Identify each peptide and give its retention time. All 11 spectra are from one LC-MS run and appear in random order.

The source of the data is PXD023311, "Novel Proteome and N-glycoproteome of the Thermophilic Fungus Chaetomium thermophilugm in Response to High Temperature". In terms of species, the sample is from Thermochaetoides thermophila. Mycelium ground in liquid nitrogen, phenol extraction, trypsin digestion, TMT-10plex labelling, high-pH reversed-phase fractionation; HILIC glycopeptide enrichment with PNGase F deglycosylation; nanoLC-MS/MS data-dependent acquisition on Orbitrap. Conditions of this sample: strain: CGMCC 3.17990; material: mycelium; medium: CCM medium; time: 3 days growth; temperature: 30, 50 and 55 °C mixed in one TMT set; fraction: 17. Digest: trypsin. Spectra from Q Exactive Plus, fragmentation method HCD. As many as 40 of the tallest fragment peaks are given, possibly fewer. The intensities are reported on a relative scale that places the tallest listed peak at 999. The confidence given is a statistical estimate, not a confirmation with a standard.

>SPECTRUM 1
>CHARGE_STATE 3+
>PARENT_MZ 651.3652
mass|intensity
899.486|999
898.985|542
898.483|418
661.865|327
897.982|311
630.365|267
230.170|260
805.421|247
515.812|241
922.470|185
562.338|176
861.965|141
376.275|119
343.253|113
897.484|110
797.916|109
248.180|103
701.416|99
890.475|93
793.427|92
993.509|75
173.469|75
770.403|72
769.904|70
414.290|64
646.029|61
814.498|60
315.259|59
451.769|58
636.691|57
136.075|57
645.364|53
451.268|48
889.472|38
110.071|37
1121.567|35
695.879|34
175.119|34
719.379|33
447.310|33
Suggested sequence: (+229.16)-LATDYEAQLRGEK(+229.16)
Probability: 0.99
Peaks accounted for: {"136.075": "Imm-Y", "230.170": "tag ion", "315.259": "a1", "343.253": "b1", "376.275": "y1", "414.290": "b2", "515.812": "y7 2+", "562.338": "y3", "630.365": "b4", "645.364": "prec-H2O 3+", "661.865": "y9 2+", "695.879": "b10 2+", "701.416": "y4-NH3", "719.379": "y10 2+", "769.904": "y11 2+", "770.403": "y11 2+ isotope", "793.427": "b5", "805.421": "y12 2+", "814.498": "y5-NH3", "922.470": "b6", "993.509": "b7", "1121.567": "b8"}
Elution time: 19.8 minutes

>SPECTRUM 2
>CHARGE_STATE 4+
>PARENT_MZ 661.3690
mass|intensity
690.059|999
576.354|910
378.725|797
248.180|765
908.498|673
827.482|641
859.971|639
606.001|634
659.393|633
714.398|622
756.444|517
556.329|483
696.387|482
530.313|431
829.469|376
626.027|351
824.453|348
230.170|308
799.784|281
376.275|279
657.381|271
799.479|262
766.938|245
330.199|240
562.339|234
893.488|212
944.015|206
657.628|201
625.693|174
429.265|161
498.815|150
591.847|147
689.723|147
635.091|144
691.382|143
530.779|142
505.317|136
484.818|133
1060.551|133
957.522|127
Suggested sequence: (+229.16)-AQTPSLPPYK(+229.16)DETPPGEK(+229.16)
Probability: 0.99
Peaks accounted for: {"230.170": "tag ion", "330.199": "y4 2+", "376.275": "y1", "378.725": "y5 2+", "429.265": "b2", "505.317": "y2", "530.313": "b3", "562.339": "y3", "606.001": "y12 3+", "659.393": "y4", "696.387": "b5-H2O", "714.398": "b5", "756.444": "y5", "827.482": "b6", "859.971": "y11 2+", "893.488": "b12 2+", "908.498": "y12 2+", "944.015": "b13 2+"}
Elution time: 17.9 minutes

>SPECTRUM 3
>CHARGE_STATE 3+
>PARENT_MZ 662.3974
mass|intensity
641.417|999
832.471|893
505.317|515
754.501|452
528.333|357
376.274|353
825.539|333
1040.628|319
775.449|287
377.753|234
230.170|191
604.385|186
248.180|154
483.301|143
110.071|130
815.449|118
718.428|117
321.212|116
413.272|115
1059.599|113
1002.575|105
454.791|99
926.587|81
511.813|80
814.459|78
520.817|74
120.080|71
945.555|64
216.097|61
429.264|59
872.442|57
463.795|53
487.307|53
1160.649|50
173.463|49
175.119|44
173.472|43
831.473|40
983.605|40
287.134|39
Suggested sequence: (+229.16)-GAAVLIATGGIGGNVEK(+229.16)
Probability: 0.99
Peaks accounted for: {"216.097": "internal TGG", "230.170": "tag ion", "287.134": "internal ATGG", "376.274": "y1", "429.264": "b3", "487.307": "y2-H2O", "505.317": "y2", "528.333": "b4", "604.385": "y3", "641.417": "b5", "718.428": "y4", "754.501": "b6", "775.449": "y5", "814.459": "y6-H2O", "815.449": "y6-NH3", "825.539": "b7", "832.471": "y6", "926.587": "b8", "945.555": "y7", "983.605": "b9", "1002.575": "y8", "1040.628": "b10", "1059.599": "y9", "1160.649": "y10"}
Elution time: 25.8 minutes

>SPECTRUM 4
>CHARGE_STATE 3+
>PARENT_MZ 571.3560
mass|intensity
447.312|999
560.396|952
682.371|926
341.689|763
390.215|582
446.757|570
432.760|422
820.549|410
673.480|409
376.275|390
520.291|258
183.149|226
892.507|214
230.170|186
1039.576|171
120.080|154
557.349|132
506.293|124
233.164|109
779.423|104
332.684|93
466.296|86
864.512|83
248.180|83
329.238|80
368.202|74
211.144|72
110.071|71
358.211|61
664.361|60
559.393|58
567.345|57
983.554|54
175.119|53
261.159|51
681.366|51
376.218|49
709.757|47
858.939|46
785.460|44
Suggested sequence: (+229.16)-VHTDPIFIIAK(+229.16)
Probability: 0.99
Peaks accounted for: {"110.071": "Imm-H", "120.080": "Imm-F", "183.149": "internal PI-CO", "211.144": "internal PI", "230.170": "tag ion", "233.164": "internal IF-CO", "261.159": "internal IF", "329.238": "b1", "332.684": "b4-H2O 2+", "341.689": "b4 2+", "358.211": "internal PIF", "376.275": "y1", "390.215": "b5 2+", "446.757": "b6 2+", "447.312": "y2", "466.296": "b2", "520.291": "b7 2+", "560.396": "y3", "567.345": "b3", "664.361": "b4-H2O", "673.480": "y4", "682.371": "b4", "779.423": "b5", "820.549": "y5", "864.512": "a6", "892.507": "b6", "1039.576": "b7"}
Elution time: 25.8 minutes

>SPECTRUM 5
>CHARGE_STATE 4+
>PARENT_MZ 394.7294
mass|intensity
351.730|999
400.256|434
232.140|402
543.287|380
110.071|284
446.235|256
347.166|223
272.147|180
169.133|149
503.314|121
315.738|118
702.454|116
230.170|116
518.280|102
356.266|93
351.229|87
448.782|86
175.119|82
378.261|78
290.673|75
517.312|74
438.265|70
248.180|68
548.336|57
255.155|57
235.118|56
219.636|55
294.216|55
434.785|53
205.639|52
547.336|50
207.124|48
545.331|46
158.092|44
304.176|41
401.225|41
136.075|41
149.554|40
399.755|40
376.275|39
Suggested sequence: (+229.16)-K(+229.16)DPPHPVDGR
Probability: 0.99
Peaks accounted for: {"110.071": "Imm-H", "158.092": "y1-NH3", "175.119": "y1", "207.124": "internal PH-CO", "230.170": "tag ion", "232.140": "y2", "235.118": "internal PH", "272.147": "y5 2+", "294.216": "b1 2+", "347.166": "y3", "351.730": "b2 2+", "400.256": "b3 2+", "446.235": "y4", "448.782": "b4 2+", "517.312": "b5 2+", "543.287": "y5", "702.454": "b2"}
Elution time: 7.5 minutes

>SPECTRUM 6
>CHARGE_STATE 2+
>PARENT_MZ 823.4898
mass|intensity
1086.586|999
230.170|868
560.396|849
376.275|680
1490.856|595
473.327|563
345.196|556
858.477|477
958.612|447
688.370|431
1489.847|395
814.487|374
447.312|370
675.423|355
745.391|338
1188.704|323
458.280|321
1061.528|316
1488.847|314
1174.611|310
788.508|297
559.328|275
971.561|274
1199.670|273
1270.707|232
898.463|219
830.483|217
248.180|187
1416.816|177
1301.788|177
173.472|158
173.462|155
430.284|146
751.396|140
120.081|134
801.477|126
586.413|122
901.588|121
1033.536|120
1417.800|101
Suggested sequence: (+229.16)-DLTEGLLDLAK(+229.16)
Probability: 0.99
Peaks accounted for: {"230.170": "tag ion", "345.196": "b1", "376.275": "y1", "430.284": "a2", "447.312": "y2", "458.280": "b2", "559.328": "b3", "560.396": "y3", "675.423": "y4", "688.370": "b4", "745.391": "b5", "788.508": "y5", "814.487": "prec-H2O 2+", "830.483": "a6", "858.477": "b6", "901.588": "y6", "958.612": "y7", "971.561": "b7", "1086.586": "b8", "1188.704": "y9", "1199.670": "b9", "1270.707": "b10", "1301.788": "y10"}
Likely interfering peptide: (+229.16)-GFGPYFYLPK(+229.16) (2+), giving y2 473.327, y3 586.413, b5 751.396, b6 898.463, b7 1061.528, b8 1174.611
Elution time: 32.8 minutes

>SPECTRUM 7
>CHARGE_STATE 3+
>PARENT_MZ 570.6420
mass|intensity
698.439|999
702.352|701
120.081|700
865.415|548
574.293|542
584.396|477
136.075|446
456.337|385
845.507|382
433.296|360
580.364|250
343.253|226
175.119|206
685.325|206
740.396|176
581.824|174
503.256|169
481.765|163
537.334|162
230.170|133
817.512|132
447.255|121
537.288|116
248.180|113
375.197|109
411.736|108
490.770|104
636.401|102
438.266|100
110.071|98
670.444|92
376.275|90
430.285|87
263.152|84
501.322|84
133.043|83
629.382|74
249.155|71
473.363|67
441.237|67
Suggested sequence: (+229.16)-IIQNFYQAQAER
Probability: 0.99
Peaks accounted for: {"120.081": "Imm-F", "136.075": "Imm-Y", "175.119": "y1", "230.170": "tag ion", "343.253": "b1", "375.197": "y3", "456.337": "b2", "503.256": "y4", "574.293": "y5", "584.396": "b3", "670.444": "a4", "685.325": "y6-NH3", "698.439": "b4", "702.352": "y6", "817.512": "a5", "845.507": "b5", "865.415": "y7"}
Elution time: 25.0 minutes

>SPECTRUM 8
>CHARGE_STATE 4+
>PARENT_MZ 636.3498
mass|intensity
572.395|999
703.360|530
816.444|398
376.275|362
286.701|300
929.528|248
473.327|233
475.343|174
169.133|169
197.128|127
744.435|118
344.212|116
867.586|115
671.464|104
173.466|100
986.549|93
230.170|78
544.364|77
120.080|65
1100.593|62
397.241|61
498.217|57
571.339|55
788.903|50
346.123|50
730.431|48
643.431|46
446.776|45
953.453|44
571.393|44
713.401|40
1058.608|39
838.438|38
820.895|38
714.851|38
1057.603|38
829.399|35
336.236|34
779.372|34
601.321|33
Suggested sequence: (+229.16)-NPFDILGNTEDETPVVPVK(+229.16)
Probability: 0.99
Peaks accounted for: {"120.080": "Imm-F", "169.133": "internal PV-CO", "197.128": "internal PV", "230.170": "tag ion", "286.701": "y3 2+", "336.236": "y4 2+", "344.212": "b1", "346.123": "internal TED", "376.275": "y1", "397.241": "internal TPVV", "475.343": "y2", "572.395": "y3", "671.464": "y4", "703.360": "b4", "816.444": "b5", "867.586": "y6", "929.528": "b6", "986.549": "b7", "1100.593": "b8"}
Elution time: 33.2 minutes

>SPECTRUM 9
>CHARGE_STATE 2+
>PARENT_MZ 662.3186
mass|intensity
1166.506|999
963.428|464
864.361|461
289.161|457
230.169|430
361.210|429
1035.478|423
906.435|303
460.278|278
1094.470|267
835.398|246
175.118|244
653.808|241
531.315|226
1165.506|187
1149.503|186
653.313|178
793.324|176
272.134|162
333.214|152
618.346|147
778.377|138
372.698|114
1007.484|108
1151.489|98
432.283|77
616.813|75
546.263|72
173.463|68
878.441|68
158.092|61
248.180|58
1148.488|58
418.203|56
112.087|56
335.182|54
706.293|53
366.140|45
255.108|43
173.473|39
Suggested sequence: (+229.16)-MVASC(+57.02)GAENR
Probability: 0.99
Peaks accounted for: {"112.087": "Imm-R-NH3", "158.092": "y1-NH3", "175.118": "y1", "230.169": "tag ion", "272.134": "y2-NH3", "289.161": "y2", "333.214": "a1", "361.210": "b1", "418.203": "y3", "432.283": "a2", "460.278": "b2", "531.315": "b3", "546.263": "y5", "618.346": "b4", "653.313": "prec-H2O 2+", "653.808": "prec-NH3 2+", "706.293": "y6", "778.377": "b5", "793.324": "y7", "835.398": "b6", "864.361": "y8", "878.441": "a7", "906.435": "b7", "963.428": "y9", "1007.484": "a8", "1035.478": "b8"}
Elution time: 9.9 minutes

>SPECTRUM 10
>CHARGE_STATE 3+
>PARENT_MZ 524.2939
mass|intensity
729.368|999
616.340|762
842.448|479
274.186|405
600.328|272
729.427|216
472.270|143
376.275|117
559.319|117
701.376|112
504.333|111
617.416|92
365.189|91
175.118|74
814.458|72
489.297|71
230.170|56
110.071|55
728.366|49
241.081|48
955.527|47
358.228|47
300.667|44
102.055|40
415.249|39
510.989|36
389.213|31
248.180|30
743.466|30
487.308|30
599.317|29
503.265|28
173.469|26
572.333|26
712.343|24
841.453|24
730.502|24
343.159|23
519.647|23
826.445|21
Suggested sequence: (+229.16)-QGGQELLGGLDVR
Probability: 0.99
Peaks accounted for: {"102.055": "Imm-E", "175.118": "y1", "230.170": "tag ion", "274.186": "y2", "343.159": "internal GGLD", "358.228": "b1", "389.213": "y3", "415.249": "b2", "472.270": "b3", "559.319": "y5", "572.333": "a4", "599.317": "y6-NH3", "600.328": "b4", "616.340": "y6", "701.376": "a5", "712.343": "b5-NH3", "729.368": "b5", "729.427": "y7", "814.458": "a6", "842.448": "b6"}
Likely interfering peptide: (+229.16)-DTGPEIILQK(+229.16) (3+), giving y1 376.275, b3 503.265, y2 504.333, y3 617.416, y4 730.502, b7 955.527
Elution time: 23.8 minutes

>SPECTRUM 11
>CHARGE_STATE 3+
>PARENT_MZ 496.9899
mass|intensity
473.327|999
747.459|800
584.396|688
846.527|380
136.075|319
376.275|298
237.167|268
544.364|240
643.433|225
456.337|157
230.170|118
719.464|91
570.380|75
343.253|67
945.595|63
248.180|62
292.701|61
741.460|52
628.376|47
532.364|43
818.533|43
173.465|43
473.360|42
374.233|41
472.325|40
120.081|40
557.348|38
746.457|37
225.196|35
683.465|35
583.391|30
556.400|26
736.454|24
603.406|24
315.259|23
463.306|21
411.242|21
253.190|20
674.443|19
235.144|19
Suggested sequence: (+229.16)-LLQYVVAPK(+229.16)
Probability: 0.99
Peaks accounted for: {"136.075": "Imm-Y", "230.170": "tag ion", "237.167": "y2 2+", "315.259": "a1", "343.253": "b1", "376.275": "y1", "456.337": "b2", "473.327": "y2", "544.364": "y3", "556.400": "a3", "584.396": "b3", "643.433": "y4", "719.464": "a4", "747.459": "b4", "818.533": "a5", "846.527": "b5", "945.595": "b6"}
Elution time: 29.1 minutes